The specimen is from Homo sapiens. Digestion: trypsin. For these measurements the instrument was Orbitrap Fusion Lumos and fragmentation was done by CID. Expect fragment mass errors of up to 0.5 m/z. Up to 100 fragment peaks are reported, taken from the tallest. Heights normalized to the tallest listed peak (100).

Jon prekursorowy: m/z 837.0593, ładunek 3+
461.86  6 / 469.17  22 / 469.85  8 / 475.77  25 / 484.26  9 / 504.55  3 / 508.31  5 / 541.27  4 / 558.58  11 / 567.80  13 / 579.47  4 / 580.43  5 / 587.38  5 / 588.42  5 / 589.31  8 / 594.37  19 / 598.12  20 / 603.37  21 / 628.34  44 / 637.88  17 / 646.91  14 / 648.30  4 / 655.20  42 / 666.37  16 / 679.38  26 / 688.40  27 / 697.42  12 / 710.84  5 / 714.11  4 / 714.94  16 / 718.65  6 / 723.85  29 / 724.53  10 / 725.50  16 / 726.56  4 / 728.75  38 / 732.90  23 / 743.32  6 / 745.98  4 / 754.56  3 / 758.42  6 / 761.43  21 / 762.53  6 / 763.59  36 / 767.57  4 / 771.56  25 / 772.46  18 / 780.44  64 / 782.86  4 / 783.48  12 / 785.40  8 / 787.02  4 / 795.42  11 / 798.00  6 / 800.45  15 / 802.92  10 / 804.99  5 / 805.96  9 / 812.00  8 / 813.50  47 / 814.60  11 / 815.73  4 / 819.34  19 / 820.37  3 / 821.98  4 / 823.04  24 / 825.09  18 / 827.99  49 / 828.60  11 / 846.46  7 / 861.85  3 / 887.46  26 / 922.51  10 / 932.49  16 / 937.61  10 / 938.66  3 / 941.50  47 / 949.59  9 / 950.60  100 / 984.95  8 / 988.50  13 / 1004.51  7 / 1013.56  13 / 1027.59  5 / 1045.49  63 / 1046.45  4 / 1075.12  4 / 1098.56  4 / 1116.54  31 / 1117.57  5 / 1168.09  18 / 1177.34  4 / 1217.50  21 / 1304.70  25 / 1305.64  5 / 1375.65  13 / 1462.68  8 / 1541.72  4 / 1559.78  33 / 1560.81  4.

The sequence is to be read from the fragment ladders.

With a charge of 3+, the precursor at m/z 837.0593 amounts to 2508.156 Da as a neutral molecule.

From a start of water plus a proton (19.018), the y ions read from the C-terminal end:
y? 484.26: +465.24 = an unassigned stretch
y? 541.27: +57.01 = G
y? 628.34: +87.07 = S
y? 743.32: +114.98 = D
y? 800.45: +57.13 = G
y? 887.46: +87.01 = S
y? 988.50: +101.04 = T
y? 1045.49: +56.99 = G
y? 1116.54: +71.05 = A
y? 1217.50: +100.96 = T
y? 1304.70: +87.20 = S
y? 1375.65: +70.95 = A
y? 1462.68: +87.03 = S
y? 1559.78: +97.10 = P
Taking the last y ion from MH+ leaves 949.38 = an unassigned stretch

b ladder as read from the N-terminus, with a proton (1.007) as the base:
b2 508.31: +507.30 = a gap consistent with D + Y, or F + M, or M + M(+15.99), after taking off the terminal +229.16
b3 579.47: +71.16 = A
b4 666.37: +86.90 = S
b5 813.50: +147.13 = F
b6 950.60: +137.10 = H

Together the steps give [gap 507.30]ASFHPSASTAGTSGDSG[gap 465.24], with each open stretch written as its mass.

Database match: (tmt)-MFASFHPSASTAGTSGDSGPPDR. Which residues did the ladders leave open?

(tmt)-MF accounts for the 507.30 gap (calc. 507.272).
PPDR accounts for the 465.24 gap (calc. 465.234).
Peptide mass: 2508.154 Da (calculated).

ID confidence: very high, 99%
Peak annotations:
484.26 y(4)
541.27 y(5)
628.34 y(6)
743.32 y(7)
800.45 y(8)
887.46 y(9)
988.50 y(10)
1045.49 y(11)
1116.54 y(12)
1217.50 y(13)
1304.70 y(14)
1375.65 y(15)
1462.68 y(16)
1559.78 y(17)
780.44 y(17)++
1075.12 y(22)++
508.31 b(2)
579.47 b(3)
666.37 b(4)
813.50 b(5)
950.60 b(6)
475.77 b(6)++
567.80 b(8)++
603.37 b(9)++
646.91 b(10)++
697.42 b(11)++
732.90 b(12)++
761.43 b(13)++
812.00 b(14)++
941.50 b(17)++
984.95 b(18)++
1013.56 b(19)++
1168.09 b(22)++
1098.56 y(12)-H2O
679.38 y(15)-H2O++
1541.72 y(17)-H2O
771.56 y(17)-H2O++
795.42 b(5)-H2O
802.92 b(14)-H2O++
846.46 b(15)-H2O++
1004.51 b(19)-H2O++
688.40 y(15)++ or b(11)-H2O++
922.51 y(19)++ or a(6)
932.49 b(6)-H2O or b(17)-H2O++
814.60 b(5) isotope
1046.45 y(11) isotope
1117.57 y(12) isotope
1305.64 y(14) isotope
1560.81 y(17) isotope